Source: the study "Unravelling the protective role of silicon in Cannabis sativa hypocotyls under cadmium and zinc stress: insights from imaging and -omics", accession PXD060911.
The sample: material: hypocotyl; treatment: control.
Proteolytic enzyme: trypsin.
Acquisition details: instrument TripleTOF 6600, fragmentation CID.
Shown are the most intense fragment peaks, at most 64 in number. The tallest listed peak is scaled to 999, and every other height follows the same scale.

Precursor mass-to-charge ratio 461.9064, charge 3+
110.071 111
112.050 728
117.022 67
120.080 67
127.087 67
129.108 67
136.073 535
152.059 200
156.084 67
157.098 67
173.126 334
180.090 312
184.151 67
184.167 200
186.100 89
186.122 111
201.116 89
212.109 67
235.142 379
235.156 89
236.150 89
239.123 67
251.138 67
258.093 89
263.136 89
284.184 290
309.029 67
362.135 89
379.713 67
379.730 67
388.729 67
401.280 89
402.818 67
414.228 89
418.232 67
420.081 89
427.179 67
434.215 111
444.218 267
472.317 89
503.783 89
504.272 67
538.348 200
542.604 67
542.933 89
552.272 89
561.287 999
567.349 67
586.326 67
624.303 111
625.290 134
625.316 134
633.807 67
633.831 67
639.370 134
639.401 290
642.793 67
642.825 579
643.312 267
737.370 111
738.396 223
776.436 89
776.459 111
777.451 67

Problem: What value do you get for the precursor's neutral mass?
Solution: The neutral mass is 1382.697 Da, from (m/z − 1.00728) × 3.

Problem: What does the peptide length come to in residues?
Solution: Number of residues: 11.

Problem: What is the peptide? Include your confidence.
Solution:
#1 VYDTEHTHILR [very strong]

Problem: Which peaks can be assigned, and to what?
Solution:
| m/z | ion |
|---|---|
| 110.07 | immonium H |
| 136.07 | immonium Y |
| 235.14 | a2 |
| 263.14 | b2 |
| 379.73 | y6-18^2+ |
| 388.73 | y6^2+ |
| 401.28 | y3 |
| 503.78 | y8^2+ |
| 538.35 | y4 |
| 561.29 | y9^2+ |
| 633.81 | y10-18^2+ |
| 639.40 | y5 |
| 642.83 | y10^2+ |
| 776.46 | y6 |

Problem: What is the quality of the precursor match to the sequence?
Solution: Taking 461.9054 as the calculated m/z, the error equals +2.2 ppm.

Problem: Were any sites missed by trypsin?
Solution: Zero missed sites.

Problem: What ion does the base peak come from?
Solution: Peak at m/z 561.287, assigned y9^2+: the last 9 residues (DTEHTHILR), charge 2+.

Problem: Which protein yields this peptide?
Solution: Sucrose synthase (F8388_002413, A0A7J6GJ42), residues 354 to 364 (other genes whose proteins hold it: 1).